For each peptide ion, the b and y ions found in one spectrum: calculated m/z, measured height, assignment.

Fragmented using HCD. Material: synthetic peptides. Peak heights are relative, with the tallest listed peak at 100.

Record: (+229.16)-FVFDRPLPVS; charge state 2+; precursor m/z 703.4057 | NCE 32
1104.640/14 = b7
1029.573/70 = y9
930.504/43 = y8
894.503/18 = b5
783.436/12 = y7
738.402/97 = b4
668.409/100 = y6
650.884/66 = b9^2+
623.375/18 = b3
601.350/26 = b8^2+
552.824/39 = b7^2+
512.308/11 = y5
476.307/37 = b2
447.755/30 = b5^2+
377.239/46 = b1
302.171/68 = y3
205.118/2 = y2

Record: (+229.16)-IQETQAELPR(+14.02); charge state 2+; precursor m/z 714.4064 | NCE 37
1239.678/3 = b9
1142.625/40 = b8
1085.559/56 = y9
1029.541/100 = b7
957.500/20 = y8
900.499/33 = b6
829.462/46 = b5
828.457/31 = y7
727.410/10 = y6
701.403/21 = b4
600.355/38 = b3
599.351/11 = y5
543.283/2 = y9^2+
528.314/5 = y4
471.313/27 = b2
399.271/50 = y3
343.254/59 = b1
286.187/28 = y2
189.135/30 = y1

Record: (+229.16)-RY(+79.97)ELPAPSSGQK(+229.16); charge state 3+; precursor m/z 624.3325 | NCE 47
1039.517/4 = b6
968.480/3 = b5
903.510/3 = y7
871.428/13 = b4
832.473/16 = y6
758.344/34 = b3
735.420/32 = y5
648.388/28 = y4
629.301/5 = b2
561.356/27 = y3
520.262/6 = b6^2+
504.334/12 = y2
484.744/31 = b5^2+
436.217/22 = b4^2+
416.740/2 = y6^2+
386.271/14 = b1
379.675/100 = b3^2+
376.276/58 = y1
315.154/8 = b2^2+
193.639/7 = b1^2+

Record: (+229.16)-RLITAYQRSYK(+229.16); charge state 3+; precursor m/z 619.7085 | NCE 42
1075.646/5 = b7
947.588/12 = b6
784.524/17 = b5
741.425/14 = b10^2+
736.427/29 = y10^2+
713.487/9 = b4
679.885/17 = y9^2+
626.371/83 = y3
623.343/9 = y8^2+
616.377/22 = b8^2+
612.439/5 = b3
539.339/45 = y2
538.327/22 = b7^2+
537.301/9 = y6^2+
499.355/10 = b2
474.297/16 = b6^2+
455.769/9 = y5^2+
392.766/14 = b5^2+
391.740/5 = y4^2+
386.271/33 = b1
376.276/100 = y1
357.247/10 = b4^2+
193.639/7 = b1^2+

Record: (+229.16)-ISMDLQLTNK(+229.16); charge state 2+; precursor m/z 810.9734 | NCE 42
1278.693/4 = y9
1245.671/1 = b9
1191.661/1 = y8
1131.628/2 = b8
1060.620/4 = y7
1030.580/7 = b7
945.593/7 = y6
917.496/27 = b6
832.509/8 = y5
789.438/20 = b5
704.450/17 = y4
676.354/100 = b4
591.366/32 = y3
561.327/12 = b3
490.319/32 = y2
473.300/7 = y6^2+
430.286/47 = b2
376.276/46 = y1
343.254/69 = b1

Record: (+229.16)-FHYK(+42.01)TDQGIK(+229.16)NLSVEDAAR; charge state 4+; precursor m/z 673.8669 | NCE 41
1063.541/5 = b6
1008.550/2 = y16^2+
974.490/8 = y9
923.497/7 = y15^2+
872.973/7 = y14^2+
860.447/7 = y8
847.466/6 = b4
815.460/11 = y13^2+
751.430/14 = y12^2+
747.363/22 = y7
722.920/4 = y11^2+
678.379/11 = b13^3+
677.361/30 = b3
666.378/13 = y10^2+
660.331/10 = y6
649.368/17 = b12^3+
624.814/4 = b8^2+
596.303/4 = b7^2+
561.263/13 = y5
532.274/15 = b6^2+
514.298/100 = b2
501.289/1 = y12^3+
474.761/4 = b5^2+
432.220/19 = y4
424.237/25 = b4^2+
377.239/61 = b1
339.184/2 = b3^2+
317.193/63 = y3
257.652/11 = b2^2+
246.156/4 = y2
175.119/35 = y1

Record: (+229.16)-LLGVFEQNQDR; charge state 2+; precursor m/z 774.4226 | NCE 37
1373.726/13 = b10
1205.591/44 = y10
1130.641/4 = b8
1092.507/39 = y9
1035.485/6 = y8
1016.598/8 = b7
936.417/16 = y7
888.539/24 = b6
789.349/5 = y6
759.497/22 = b5
660.306/19 = y5
612.428/36 = b4
532.247/5 = y4
513.360/31 = b3
456.338/54 = b2
418.204/5 = y3
343.254/100 = b1
290.146/4 = y2
175.119/49 = y1

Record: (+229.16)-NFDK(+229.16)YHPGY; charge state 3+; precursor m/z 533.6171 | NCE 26
632.348/100 = b6^2+
606.308/4 = b3
563.818/17 = b5^2+
497.271/2 = y6^2+
482.287/3 = b4^2+
336.155/36 = y3
239.103/1 = y2

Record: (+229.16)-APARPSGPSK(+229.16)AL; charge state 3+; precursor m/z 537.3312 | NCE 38
985.588/20 = y8
888.535/7 = y7
801.503/11 = y6
744.482/15 = y5
655.393/48 = y11^2+
647.429/10 = y4
625.398/3 = b4
571.348/1 = y9^2+
560.397/8 = y3
525.798/3 = b9^2+
493.298/21 = y8^2+
482.282/1 = b8^2+
469.297/21 = b3
433.756/13 = b7^2+
405.245/4 = b6^2+
401.255/6 = y6^2+
398.260/3 = b2
372.744/21 = y5^2+
361.729/3 = b5^2+
313.203/82 = b4^2+
301.207/100 = b1
203.139/4 = y2
132.102/3 = y1